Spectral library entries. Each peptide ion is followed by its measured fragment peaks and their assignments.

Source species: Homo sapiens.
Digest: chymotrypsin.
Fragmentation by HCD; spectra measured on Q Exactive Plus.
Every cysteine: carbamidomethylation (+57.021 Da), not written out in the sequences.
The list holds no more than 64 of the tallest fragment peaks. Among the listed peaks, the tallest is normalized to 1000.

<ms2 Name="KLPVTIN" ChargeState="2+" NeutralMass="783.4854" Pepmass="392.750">
<mz>133.061 129.102 298.176 280.165 411.260 187.144 521.344 197.128 624.443 539.357 169.133 215.139 120.081 246.145 511.358 438.308 383.265 197.164 242.186 522.333 214.192 381.249 181.035 116.034 652.436 229.118 635.417 365.255 634.431 110.071 327.273 339.240 543.312 421.281 410.313 224.176 261.176 428.325 367.234 325.223 185.129 343.234 225.160 254.150 315.240 355.272 201.123 493.352 211.144 166.086 347.192 296.197 637.332 526.290 310.212 303.722 183.149 143.118 167.118 181.133 456.319 494.337 330.164 504.320</mz>
<intensity>1000 341 294 172 159 116 115 115 96 88 86 74 73 73 65 65 60 55 52 47 46 41 40 37 36 36 35 31 29 28 28 28 28 28 26 26 25 24 21 21 20 20 19 19 18 17 17 17 17 16 16 15 14 14 14 14 13 13 13 13 12 12 12 12</intensity>
<annotation>"y1" "" "int. PVT" "int. PVT-H2O" "int. LPVT" "int. TI-CO" "b5-H2O" "int. PV" "a6" "b5" "int. PV-CO" "int. TI" "" "y2" "a5" "b4" "" "" "b2" "b5-NH3" "a2" "" "" "y1-NH3" "b6" "y2-NH3" "b6-NH3" "" "b6-H2O" "" "" "b3" "y5" "b4-NH3" "a4" "b2-H2O" "b5-H2O++" "" "" "" "" "" "b2-NH3" "" "" "" "int. VT" "" "b4-NH3++" "" "y3" "" "" "y5-NH3" "int. LPV" "" "" "" "" "" "" "" "y3-NH3" ""</annotation>
</ms2>
Confidence: 99%

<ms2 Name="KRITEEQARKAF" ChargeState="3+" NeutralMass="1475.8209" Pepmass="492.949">
<mz>120.081 487.273 129.102 665.384 166.086 411.222 620.860 656.878 656.379 437.920 443.924 592.357 110.071 693.379 347.193 642.383 628.376 428.590 720.414 486.944 757.419 625.818 481.601 136.076 477.946 477.612 485.248 647.872 276.133 432.250 102.055 647.375 277.118 420.229 431.918 612.349 402.218 199.180 379.214 484.756 648.364 481.268 268.177 425.232 352.199 237.123 360.712 101.071 703.392 521.322 849.454 365.219 387.727 556.815 611.352 617.307 402.710 646.390 156.076 830.428 294.143 426.573 285.203 296.681</mz>
<intensity>1000 780 722 682 599 581 359 354 332 294 294 291 278 275 228 224 187 186 182 175 171 171 170 170 163 158 156 152 147 140 132 132 130 125 125 120 120 117 117 116 113 112 104 101 100 100 100 91 88 86 82 76 76 75 72 72 71 70 68 68 65 63 62 60</intensity>
<annotation>"Imm-F" "prec-NH3+++" "" "" "y1" "" "b10++" "b11++ isotope" "b11++" "" "" "y5" "" "" "" "" "b5" "" "y6" "prec-H2O+++" "b6" "" "" "" "" "" "int. EQAR" "b11-NH3++" "" "" "Imm-E" "b11-H2O++" "" "" "" "b10-NH3++" "" "" "b6++" "" "" "" "b2-NH3" "y7++" "y6-NH3++" "y2" "y6++" "Imm-Q" "y6-NH3" "y4" "y7" "y3" "" "b9++" "b5-NH3" "" "" "" "" "" "" "" "b2" "y5++"</annotation>
</ms2>
Confidence: 99%

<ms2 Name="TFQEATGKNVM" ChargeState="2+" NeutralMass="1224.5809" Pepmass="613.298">
<mz>221.128 101.071 249.124 129.102 150.058 977.469 186.123 480.233 120.081 720.370 960.447 258.108 500.281 649.333 548.284 571.321 849.411 712.327 377.182 276.133 959.456 104.053 210.025 811.397 133.032 287.171 700.361 178.052 214.118 506.221 391.711 601.292 329.145 401.215 399.235 241.082 863.425 182.081 491.266 230.113 136.075 828.419 1076.542 471.722 240.098 110.071 358.209 176.106 682.350 831.402 597.296 483.259 397.196 598.289 405.709 942.432 312.120 383.203 615.310 413.168 471.228 452.178 549.280 577.258</mz>
<intensity>1000 320 297 270 245 212 204 197 185 170 158 141 138 137 128 109 108 97 93 90 85 82 81 73 70 69 65 63 62 60 57 57 56 54 53 52 49 48 46 45 44 44 44 43 40 40 37 37 37 37 36 36 36 35 35 34 34 33 33 32 32 31 30 30</intensity>
<annotation>"a2" "Imm-Q" "b2" "" "y1" "b9" "int. GK" "b9-H2O++" "Imm-F" "y7" "b9-NH3" "int. QE" "" "y6" "y5" "" "y8" "" "b3" "int. FQ" "b9-H2O" "Imm-M" "" "" "" "int. TGK" "" "" "int. NV" "b4" "" "" "int. QEA" "int. TGKN" "int. GKNV" "" "b8" "" "y4" "int. ATG" "" "" "b10" "" "int. QE-H2O" "" "int. ATGK" "" "" "y8-H2O" "" "" "" "" "" "" "" "" "" "" "" "" "" "b5"</annotation>
</ms2>
Confidence: 99%

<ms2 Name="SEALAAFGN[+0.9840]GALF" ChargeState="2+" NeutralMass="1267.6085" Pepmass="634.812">
<mz>120.081 166.086 288.119 217.082 279.170 263.139 543.275 454.229 386.205 414.197 525.267 185.129 301.114 448.182 401.203 472.240 579.278 359.157 256.166 157.134 533.274 383.194 270.109 189.087 244.093 283.104 498.256 430.192 341.146 133.086 420.187 427.217 726.345 690.349 561.267 919.414 412.183 519.222 377.144 990.457 273.120 972.445 357.180 396.185 373.209 444.246 159.092 516.244 515.284 230.078 501.209 219.113 403.160 255.108 145.061 327.202 314.134 587.285 491.224 572.245 103.055 577.256 632.303 901.405</mz>
<intensity>1000 798 501 322 279 199 170 166 163 149 136 131 117 107 105 103 100 94 94 93 91 90 90 89 89 84 74 72 72 68 66 66 65 63 62 60 52 51 49 49 47 46 45 45 45 45 44 43 43 42 42 41 41 41 41 41 39 38 38 37 37 36 35 34</intensity>
<annotation>"Imm-F" "y1" "b3" "b2" "y2" "" "b6" "b5-H2O" "" "" "b6-H2O" "int. AL" "int. GN[+0.9840]GA" "" "b4" "b5" "y6" "" "int. ALA" "int. AL-CO" "" "b4-H2O" "b3-H2O" "a2" "int. N[+0.9840]GA" "" "" "" "" "" "" "" "y7" "b7" "" "b10" "" "" "int. FGN[+0.9840]G" "b11" "" "b11-H2O" "" "" "a4" "a5" "" "" "a6" "int. GN[+0.9840]G" "" "int. AF" "" "" "" "int. ALAA" "" "" "" "" "" "" "" "b10-H2O"</annotation>
</ms2>
Confidence: 95%

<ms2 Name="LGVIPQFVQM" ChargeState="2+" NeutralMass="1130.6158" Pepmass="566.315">
<mz>270.181 373.187 226.119 120.081 260.106 472.255 150.058 749.365 225.160 261.089 278.117 171.113 355.271 101.071 444.260 600.316 166.086 228.135 755.445 133.032 375.202 104.053 383.267 133.086 642.360 198.124 185.165 159.113 608.377 384.188 188.071 339.202 585.336 219.149 489.280 167.082 115.087 242.187 741.428 486.269 213.088 187.108 320.122 247.144 662.348 205.097 210.025 732.337 713.432 583.290 129.102 497.273 110.072 507.228 614.366 177.112 102.055 966.391 276.133 377.185 495.293 639.228 357.214 366.177</mz>
<intensity>1000 715 680 642 478 389 328 265 257 251 229 227 189 165 162 147 137 127 117 107 106 103 101 93 90 85 78 78 77 73 71 69 67 66 60 59 57 57 57 57 56 55 55 52 52 50 49 48 42 41 39 39 39 37 37 36 36 35 33 32 31 31 30 30</intensity>
<annotation>"b3" "int. PQF" "" "Imm-F" "y2-H2O" "int. PQFV" "y1" "y6" "" "y2-NH3" "y2" "b2" "a4" "Imm-Q" "" "int. PQFVQ" "" "" "b7" "" "int. QFV" "Imm-M" "b4" "" "" "" "" "" "b6" "" "" "int. IPQ" "" "" "" "" "" "a3" "" "int. IPQF" "" "" "" "" "" "" "" "y6-NH3" "" "" "" "" "" "y4-NH3" "" "" "" "" "" "y3" "" "" "" ""</annotation>
</ms2>
Confidence: 99%